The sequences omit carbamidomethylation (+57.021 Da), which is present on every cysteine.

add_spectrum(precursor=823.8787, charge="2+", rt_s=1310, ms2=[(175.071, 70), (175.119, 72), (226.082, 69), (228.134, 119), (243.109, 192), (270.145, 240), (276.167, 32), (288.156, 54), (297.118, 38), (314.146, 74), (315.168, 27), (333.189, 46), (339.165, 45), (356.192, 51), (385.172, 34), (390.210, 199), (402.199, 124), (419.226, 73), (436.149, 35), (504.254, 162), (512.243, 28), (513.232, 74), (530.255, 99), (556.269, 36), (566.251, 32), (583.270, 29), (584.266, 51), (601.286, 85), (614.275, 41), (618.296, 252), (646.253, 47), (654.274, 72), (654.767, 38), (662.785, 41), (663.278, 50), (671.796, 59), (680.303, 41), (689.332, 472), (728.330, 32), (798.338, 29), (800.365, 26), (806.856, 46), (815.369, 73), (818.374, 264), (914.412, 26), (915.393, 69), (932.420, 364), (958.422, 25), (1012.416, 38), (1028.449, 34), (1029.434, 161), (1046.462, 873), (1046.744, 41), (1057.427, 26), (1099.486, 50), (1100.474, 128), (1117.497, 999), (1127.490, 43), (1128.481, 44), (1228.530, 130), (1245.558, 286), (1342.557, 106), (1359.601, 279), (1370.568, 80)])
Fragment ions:
b2: 175.071
y1: 175.119
internal IN: 228.134
internal NQ: 243.109
b3-18: 270.145
y2: 276.167
b3: 288.156
internal NQA: 314.146
internal SIN: 315.168
y3: 333.189
internal INQ: 356.192
b4-17: 385.172
y4: 390.210
b4: 402.199
y5: 504.254
b5-18: 512.243
b5-17: 513.232
b5: 530.255
b6-17: 584.266
y12-18(2+): 614.275
y6: 618.296
y13-17(2+): 671.796
y13(2+): 680.303
y7: 689.332
y14-17(2+): 728.330
y8-18: 800.365
precursor-17(2+): 815.369
y8: 818.374
y9-18: 914.412
y9-17: 915.393
y9: 932.420
b9: 958.422
y10-18: 1028.449
y10-17: 1029.434
y10: 1046.462
y11-18: 1099.486
y11-17: 1100.474
y11: 1117.497
y12-17: 1228.530
y12: 1245.558
y13: 1359.601
Leading candidate: SSINQANNEANNGGTR (very high)
Mods: none; Formula: C62H103N25O28; Theoretical neutral mass: 1645.7404 Da; Error: +1.5 ppm; Share of listed intensity explained: 85%; Cleavages seen: 14 of 15; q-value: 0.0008; Organism: Ramazzottius varieornatus; Termini: one end was not made by the enzyme; Residues the ladder does not order: none

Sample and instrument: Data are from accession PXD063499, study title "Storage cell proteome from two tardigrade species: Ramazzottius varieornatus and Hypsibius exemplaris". Organisms in this study: Ramazzottius varieornatus and Hypsibius exemplaris. Recorded for this sample: material: storage cells; treatment: starved 48 h. The proteins had been digested by trypsin. Fragmentation: HCD; instrument: Orbitrap Exploris 480.